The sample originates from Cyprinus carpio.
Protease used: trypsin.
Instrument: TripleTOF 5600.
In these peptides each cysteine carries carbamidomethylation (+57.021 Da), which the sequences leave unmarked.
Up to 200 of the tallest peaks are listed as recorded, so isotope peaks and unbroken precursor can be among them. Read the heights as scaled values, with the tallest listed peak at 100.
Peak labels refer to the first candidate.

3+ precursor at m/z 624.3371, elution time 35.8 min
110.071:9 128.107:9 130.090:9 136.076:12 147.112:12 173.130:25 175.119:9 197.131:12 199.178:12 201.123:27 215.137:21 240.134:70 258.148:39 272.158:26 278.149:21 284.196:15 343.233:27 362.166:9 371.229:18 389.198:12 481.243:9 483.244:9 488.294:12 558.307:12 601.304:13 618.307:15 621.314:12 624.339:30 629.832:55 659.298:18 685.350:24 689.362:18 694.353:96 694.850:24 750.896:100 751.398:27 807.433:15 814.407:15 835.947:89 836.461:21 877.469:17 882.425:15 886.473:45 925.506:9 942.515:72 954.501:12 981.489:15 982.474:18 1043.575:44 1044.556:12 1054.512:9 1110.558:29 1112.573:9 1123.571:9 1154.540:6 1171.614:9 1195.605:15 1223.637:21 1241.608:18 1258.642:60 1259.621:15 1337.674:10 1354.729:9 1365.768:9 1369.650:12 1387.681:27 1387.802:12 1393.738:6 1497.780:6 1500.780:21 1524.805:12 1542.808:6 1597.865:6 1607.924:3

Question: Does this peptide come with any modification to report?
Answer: None.

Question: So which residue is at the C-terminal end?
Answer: Lysine (K).

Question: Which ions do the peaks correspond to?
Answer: {"147.112": "y1", "173.130": "a2", "201.123": "b2", "240.134": "b3-H2O", "258.148": "b3", "272.158": "int(TGL)", "278.149": "y2", "284.196": "int(GLI)", "343.233": "a4", "371.229": "b4", "621.314": "y11-NH3^2+", "624.339": "p^3+", "629.832": "y11^2+", "685.350": "y12-H2O^2+", "689.362": "y6", "694.353": "y12^2+", "694.850": "y12^2+ isotope", "750.896": "y13^2+", "751.398": "y13^2+ isotope", "807.433": "y14^2+", "835.947": "y15^2+", "877.469": "y16-H2O^2+", "886.473": "y16^2+", "925.506": "y8-NH3", "942.515": "y8", "1043.575": "y9", "1171.614": "y10", "1241.608": "y11-NH3", "1258.642": "y11", "1387.681": "y12", "1500.780": "y13"}

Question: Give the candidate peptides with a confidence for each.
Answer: VTGLIESQTPRPSVQMK (high)

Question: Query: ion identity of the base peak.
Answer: m/z 750.896 corresponds to y13^2+, i.e. the last 13 residues (IESQTPRPSVQMK), charge 2+.